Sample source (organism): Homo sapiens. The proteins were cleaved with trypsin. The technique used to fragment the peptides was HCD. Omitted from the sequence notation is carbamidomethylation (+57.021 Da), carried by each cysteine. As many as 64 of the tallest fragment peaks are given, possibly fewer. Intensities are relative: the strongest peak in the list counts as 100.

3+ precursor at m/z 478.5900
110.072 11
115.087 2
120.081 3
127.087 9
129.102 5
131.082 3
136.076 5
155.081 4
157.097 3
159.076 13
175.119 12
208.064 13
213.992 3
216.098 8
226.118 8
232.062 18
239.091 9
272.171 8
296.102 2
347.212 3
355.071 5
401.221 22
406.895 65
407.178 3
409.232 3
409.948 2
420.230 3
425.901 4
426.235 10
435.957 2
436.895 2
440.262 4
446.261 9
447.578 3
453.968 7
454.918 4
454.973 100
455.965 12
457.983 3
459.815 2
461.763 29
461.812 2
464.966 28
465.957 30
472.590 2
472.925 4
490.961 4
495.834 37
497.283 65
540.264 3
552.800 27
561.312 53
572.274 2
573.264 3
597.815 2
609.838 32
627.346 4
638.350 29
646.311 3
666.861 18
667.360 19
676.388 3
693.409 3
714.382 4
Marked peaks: 175.119 is y1 | 440.262 is y4 | 693.409 is y6 | 347.212 is y6++ | 461.763 is y8++ | 497.283 is y9++ | 561.312 is y10++ | 609.838 is y11++ | 406.895 is y11+++ | 638.350 is y12++ | 425.901 is y12+++ | 666.861 is y13++ | 159.076 is b2 | 216.098 is b3 | 676.388 is y6-NH3 | 552.800 is y10-NH3++ | 131.082 is a2 | 472.590 is precursor-H2O+++ | 472.925 is precursor-H2O+++ 13C | 667.360 is y13++ 13C
Candidates: {"TGGPQATQPRPPAR": "confident"}
Theoretical neutral mass: 1432.7535 Da
Mass error: -3.7 ppm
From protein: N-acetyl-beta-glucosaminyl-glycoprotein 4-beta-N-acetylgalactosaminyltransferase 1 (B4GALNT4, Q76KP1)
Position in protein: 579-592
Species: Homo sapiens